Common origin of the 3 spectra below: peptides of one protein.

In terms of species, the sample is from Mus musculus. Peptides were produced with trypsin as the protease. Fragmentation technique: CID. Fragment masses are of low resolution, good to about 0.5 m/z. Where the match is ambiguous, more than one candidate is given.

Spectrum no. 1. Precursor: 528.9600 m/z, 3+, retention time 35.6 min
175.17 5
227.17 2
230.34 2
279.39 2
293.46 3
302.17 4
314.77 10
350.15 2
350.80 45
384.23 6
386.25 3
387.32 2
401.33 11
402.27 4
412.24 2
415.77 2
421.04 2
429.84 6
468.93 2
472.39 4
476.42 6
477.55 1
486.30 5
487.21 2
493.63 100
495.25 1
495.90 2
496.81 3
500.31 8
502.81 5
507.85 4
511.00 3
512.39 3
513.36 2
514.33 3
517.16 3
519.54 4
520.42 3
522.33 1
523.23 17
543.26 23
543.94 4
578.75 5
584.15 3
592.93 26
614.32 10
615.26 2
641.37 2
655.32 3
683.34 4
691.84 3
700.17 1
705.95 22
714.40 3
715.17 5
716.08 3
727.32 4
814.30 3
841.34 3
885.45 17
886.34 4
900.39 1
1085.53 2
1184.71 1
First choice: [+229.1629]-RAQDASLNVPER 99%
Fragment assignments:
175.17 5 y1+
227.17 2 n/a
230.34 2 n/a
279.39 2 n/a
293.46 3 n/a
302.17 4 n/a
314.77 10 n/a
350.15 2 n/a
350.80 45 b4++
384.23 6 y3-NH3+
386.25 3 b1+
387.32 2 n/a
401.33 11 y3+
402.27 4 y3+ iso1
412.24 2 n/a
415.77 2 n/a
421.04 2 n/a
429.84 6 b6++
468.93 2 n/a
472.39 4 n/a
476.42 6 n/a
477.55 1 n/a
486.30 5 b7++
487.21 2 n/a
493.63 100 n/a
495.25 1 n/a
495.90 2 n/a
496.81 3 n/a
500.31 8 y4+
502.81 5 n/a
507.85 4 n/a
511.00 3 n/a
512.39 3 n/a
513.36 2 n/a
514.33 3 n/a
517.16 3 n/a
519.54 4 n/a
520.42 3 n/a
522.33 1 n/a
523.23 17 precursor-H2O+++
543.26 23 b8++
543.94 4 n/a
578.75 5 n/a
584.15 3 n/a
592.93 26 b9++
614.32 10 y5+
615.26 2 y5+ iso1
641.37 2 n/a
655.32 3 n/a
683.34 4 b4-NH3+
691.84 3 n/a
700.17 1 n/a
705.95 22 b11++
714.40 3 n/a
715.17 5 n/a
716.08 3 n/a
727.32 4 y6+
814.30 3 n/a
841.34 3 n/a
885.45 17 y8+
886.34 4 y8+ iso1
900.39 1 n/a
1085.53 2 n/a
1184.71 1 b9+

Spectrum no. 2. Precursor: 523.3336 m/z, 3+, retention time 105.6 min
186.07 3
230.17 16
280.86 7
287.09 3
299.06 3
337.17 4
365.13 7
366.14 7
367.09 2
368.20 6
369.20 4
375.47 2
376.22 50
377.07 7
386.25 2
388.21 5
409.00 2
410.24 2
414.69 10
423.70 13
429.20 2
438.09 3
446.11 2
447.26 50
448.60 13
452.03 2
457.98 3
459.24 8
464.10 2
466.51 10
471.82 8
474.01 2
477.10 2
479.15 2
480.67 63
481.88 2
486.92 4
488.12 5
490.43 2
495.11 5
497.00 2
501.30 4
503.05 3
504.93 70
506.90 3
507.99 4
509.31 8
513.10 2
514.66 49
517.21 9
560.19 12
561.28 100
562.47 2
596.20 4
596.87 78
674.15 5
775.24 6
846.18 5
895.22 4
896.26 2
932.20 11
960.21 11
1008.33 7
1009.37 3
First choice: [+229.1629]-YLELFLLAK[+229.1629] 95%
Fragment assignments:
186.07 3 n/a
230.17 16 n/a
280.86 7 n/a
287.09 3 n/a
299.06 3 n/a
337.17 4 y4++
365.13 7 a1+
366.14 7 n/a
367.09 2 n/a
368.20 6 n/a
369.20 4 n/a
375.47 2 n/a
376.22 50 y1+
377.07 7 y1+ iso1
386.25 2 n/a
388.21 5 n/a
409.00 2 n/a
410.24 2 n/a
414.69 10 n/a
423.70 13 n/a
429.20 2 y2-H2O+
438.09 3 n/a
446.11 2 n/a
447.26 50 y2+
448.60 13 b5++
452.03 2 n/a
457.98 3 n/a
459.24 8 n/a
464.10 2 n/a
466.51 10 n/a
471.82 8 n/a
474.01 2 n/a
477.10 2 n/a
479.15 2 n/a
480.67 63 n/a
481.88 2 n/a
486.92 4 n/a
488.12 5 n/a
490.43 2 n/a
495.11 5 n/a
497.00 2 n/a
501.30 4 n/a
503.05 3 n/a
504.93 70 b6++
506.90 3 n/a
507.99 4 n/a
509.31 8 n/a
513.10 2 n/a
514.66 49 n/a
517.21 9 precursor-H2O+++
560.19 12 y3+
561.28 100 b7++
562.47 2 n/a
596.20 4 n/a
596.87 78 b8++
674.15 5 n/a
775.24 6 n/a
846.18 5 n/a
895.22 4 n/a
896.26 2 n/a
932.20 11 n/a
960.21 11 n/a
1008.33 7 n/a
1009.37 3 n/a

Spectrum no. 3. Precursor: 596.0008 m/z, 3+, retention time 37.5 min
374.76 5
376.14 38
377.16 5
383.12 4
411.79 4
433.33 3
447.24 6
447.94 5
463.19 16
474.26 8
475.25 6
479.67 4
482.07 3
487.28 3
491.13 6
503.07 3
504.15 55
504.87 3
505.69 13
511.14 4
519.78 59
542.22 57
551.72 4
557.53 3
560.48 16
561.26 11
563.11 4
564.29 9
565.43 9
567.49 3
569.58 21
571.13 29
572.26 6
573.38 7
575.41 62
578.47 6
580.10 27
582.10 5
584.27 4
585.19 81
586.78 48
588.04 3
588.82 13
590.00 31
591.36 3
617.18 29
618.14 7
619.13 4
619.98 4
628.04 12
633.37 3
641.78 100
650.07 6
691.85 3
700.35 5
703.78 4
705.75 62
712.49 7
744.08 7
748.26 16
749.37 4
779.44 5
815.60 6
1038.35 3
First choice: [+229.1629]-HQAQAC[+57.0215]LMLQK[+229.1629] 99%
Fragment assignments:
374.76 5 n/a
376.14 38 y1+
377.16 5 y1+ iso1
383.12 4 b5++
411.79 4 n/a
433.33 3 n/a
447.24 6 n/a
447.94 5 n/a
463.19 16 b6++
474.26 8 n/a
475.25 6 n/a
479.67 4 n/a
482.07 3 n/a
487.28 3 n/a
491.13 6 n/a
503.07 3 n/a
504.15 55 y2+
504.87 3 n/a
505.69 13 n/a
511.14 4 n/a
519.78 59 b7++
542.22 57 n/a
551.72 4 n/a
557.53 3 n/a
560.48 16 n/a
561.26 11 n/a
563.11 4 n/a
564.29 9 n/a
565.43 9 n/a
567.49 3 n/a
569.58 21 n/a
571.13 29 n/a
572.26 6 n/a
573.38 7 n/a
575.41 62 n/a
578.47 6 n/a
580.10 27 n/a
582.10 5 n/a
584.27 4 n/a
585.19 81 b8++
586.78 48 n/a
588.04 3 n/a
588.82 13 n/a
590.00 31 precursor-H2O+++
591.36 3 n/a
617.18 29 y3+
618.14 7 y3+ iso1
619.13 4 n/a
619.98 4 n/a
628.04 12 n/a
633.37 3 n/a
641.78 100 b9++
650.07 6 n/a
691.85 3 n/a
700.35 5 n/a
703.78 4 n/a
705.75 62 b10++
712.49 7 n/a
744.08 7 n/a
748.26 16 y4+
749.37 4 y4+ iso1
779.44 5 n/a
815.60 6 n/a
1038.35 3 b7+

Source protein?
Myb-binding protein 1A (Mybbp1a, Q7TPV4).

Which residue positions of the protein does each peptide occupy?
YLELFLLAK (212-220), RAQDASLNVPER (430-441), HQAQACLMLQK (1023-1033).

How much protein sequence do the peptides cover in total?
Coverage 2% (32/1344 residues).